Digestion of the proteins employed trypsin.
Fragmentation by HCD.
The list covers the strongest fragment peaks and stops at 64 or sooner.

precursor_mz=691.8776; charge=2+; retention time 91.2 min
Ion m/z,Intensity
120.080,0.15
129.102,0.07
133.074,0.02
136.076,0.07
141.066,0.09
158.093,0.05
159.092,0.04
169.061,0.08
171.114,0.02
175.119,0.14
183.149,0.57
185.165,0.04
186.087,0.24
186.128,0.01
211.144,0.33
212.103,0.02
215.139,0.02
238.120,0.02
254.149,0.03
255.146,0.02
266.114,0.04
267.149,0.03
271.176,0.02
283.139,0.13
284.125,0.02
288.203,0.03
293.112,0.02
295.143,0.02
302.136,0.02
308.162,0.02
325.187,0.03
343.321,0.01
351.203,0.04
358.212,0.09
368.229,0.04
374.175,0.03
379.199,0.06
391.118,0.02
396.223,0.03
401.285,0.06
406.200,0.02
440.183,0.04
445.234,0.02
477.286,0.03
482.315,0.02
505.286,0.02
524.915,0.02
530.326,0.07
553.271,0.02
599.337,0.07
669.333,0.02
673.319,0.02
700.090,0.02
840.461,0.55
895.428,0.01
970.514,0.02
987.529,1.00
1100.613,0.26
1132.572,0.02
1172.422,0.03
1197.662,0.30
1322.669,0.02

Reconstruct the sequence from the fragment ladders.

The 2+ precursor at m/z 691.8776 corresponds to a neutral mass of 1381.741 Da.

y ladder, read from the C-terminal end, beginning with water plus a proton (19.018):
y1 175.119: +156.101 = R
y2 288.203: +113.084 = L/I
y3 401.285: +113.082 = L/I
y4 530.326: +129.041 = E
y6 840.461: +310.135 = a gap (could be F + Y, in either order)
y7 987.529: +147.068 = F
y8 1100.613: +113.084 = L/I
y9 1197.662: +97.049 = P
Step from the last y ion to MH+: 185.09 = a gap (could be A + N, or G + Q, in either order)

b series | from N-terminus | start H+ (1.007):
b2 186.087: +185.080 = a gap (could be A + N, or G + Q, in either order)
b3 283.139: +97.052 = P
b4 396.223: +113.084 = L/I

Sequence with mass gaps: <gap 185.080>PLF<gap 310.135>ELLR. I and L are not distinguished.

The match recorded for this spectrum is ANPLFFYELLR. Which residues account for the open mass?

Gap 185.080 -> AN (185.080)
Gap 310.135 -> FY (310.132)
Peptide mass: 1381.739 Da (calculated).

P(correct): 0.99
Peak labels: F immonium = 120.080, Y immonium = 136.076, a2 = 158.093, b2-NH3 = 169.061, y1 = 175.119, int. PL-CO = 183.149, b2 = 186.087, int. PL = 211.144, int. NP = 212.103, a3 = 255.146, b3-NH3 = 266.114, int. FF-CO = 267.149, y2-NH3 = 271.176, b3 = 283.139, y2 = 288.203, int. YE = 293.112, int. FF = 295.143, int. NPL = 325.187, int. PLF = 358.212, a4 = 368.229, b4-NH3 = 379.199, b4 = 396.223, y3 = 401.285, int. FYE = 440.183, y4 = 530.326, y9++ = 599.337, y6 = 840.461, y7 = 987.529, y8 = 1100.613, y9 = 1197.662